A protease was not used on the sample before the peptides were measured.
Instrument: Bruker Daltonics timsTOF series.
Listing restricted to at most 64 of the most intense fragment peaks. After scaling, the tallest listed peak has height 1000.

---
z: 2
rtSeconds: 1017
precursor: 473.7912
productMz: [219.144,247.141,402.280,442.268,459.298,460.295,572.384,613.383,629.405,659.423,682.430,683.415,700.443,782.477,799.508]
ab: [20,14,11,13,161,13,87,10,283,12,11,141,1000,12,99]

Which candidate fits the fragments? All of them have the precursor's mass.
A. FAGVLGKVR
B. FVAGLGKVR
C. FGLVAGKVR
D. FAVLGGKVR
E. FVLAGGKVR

B, FVAGLGKVR. Looking at matched b and y ions, we get 4 for A, 7 for B, 4 for C, 4 for D and 5 for E.

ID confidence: very strong
Peak annotations:
219.144: a2
247.141: b2
402.280: y3
459.298: y4
460.295: y4 13C
572.384: y5
629.405: y6
683.415: y7-NH3
700.443: y7
782.477: y8-NH3
799.508: y8